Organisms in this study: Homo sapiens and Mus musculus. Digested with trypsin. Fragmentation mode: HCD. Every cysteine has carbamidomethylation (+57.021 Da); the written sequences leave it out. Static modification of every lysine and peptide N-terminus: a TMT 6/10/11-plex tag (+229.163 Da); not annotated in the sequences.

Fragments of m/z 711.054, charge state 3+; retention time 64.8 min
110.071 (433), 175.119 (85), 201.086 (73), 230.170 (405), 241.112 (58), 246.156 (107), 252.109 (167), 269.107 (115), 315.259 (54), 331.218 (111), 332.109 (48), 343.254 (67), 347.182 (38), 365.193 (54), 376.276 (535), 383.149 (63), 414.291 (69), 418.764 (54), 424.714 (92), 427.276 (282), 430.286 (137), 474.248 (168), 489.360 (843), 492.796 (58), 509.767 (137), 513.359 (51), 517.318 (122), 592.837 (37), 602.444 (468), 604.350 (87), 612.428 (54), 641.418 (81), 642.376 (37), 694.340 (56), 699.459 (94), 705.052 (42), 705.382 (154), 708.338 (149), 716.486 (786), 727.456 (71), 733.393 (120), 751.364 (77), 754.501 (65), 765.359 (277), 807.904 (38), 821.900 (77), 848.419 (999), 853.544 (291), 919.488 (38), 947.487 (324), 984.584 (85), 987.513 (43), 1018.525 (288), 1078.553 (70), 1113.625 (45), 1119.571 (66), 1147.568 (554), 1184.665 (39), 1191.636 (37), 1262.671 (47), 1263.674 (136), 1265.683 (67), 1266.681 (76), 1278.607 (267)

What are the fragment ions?
848.42 (b6), 489.36 (y2), 716.49 (y4), 1147.57 (b9), 376.28 (y1), 602.44 (y3), 110.07 (imm H), 230.17 (tag ion), 947.49 (b7), 853.54 (y5), 1018.53 (b8), 427.28 (y5^2), 765.36 (b12^2), 1278.61 (b10), 252.11 (int HN), 705.38 (p-NH3^3), 708.34 (b11^2), 430.29 (b2), 517.32 (b3), 733.39 (b5), 269.11 (int MH), 331.22 (b1), 699.46 (y4-NH3), 604.35 (b4), 984.58 (y6), 821.90 (b13^2), 201.09 (int AE), 1119.57 (a9), 383.15 (int MHN), 492.80 (y6^2), 241.11 (int MH-CO), 365.19 (int HNI), 418.76 (y5-NH3^2), 332.11 (int SED), 1113.63 (y7), 705.05 (p-H2O^3), 1184.67 (y8), 919.49 (a7), 592.84 (y8^2), 642.38 (y9^2)

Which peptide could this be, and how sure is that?
TVSSEDVAEMHNILK (99%)

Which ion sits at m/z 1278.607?
Ion: b10. m/z: 1278.607. Corresponds to the first 10 residues (TVSSEDVAEM), charge 1+.

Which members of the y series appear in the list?
y1, y2, y3, y4, y5, y6, y7, y8 and y9.

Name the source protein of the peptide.
Phosphatidylinositol 5-phosphate 4-kinase type-2 beta (PIP4K2B, P78356, Homo sapiens), residues 151 to 165; number of other genes with the same peptide: 1.

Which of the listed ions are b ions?
b1, b2, b3, b4, b5, b6, b7, b8, b9, b10, b11, b12 and b13.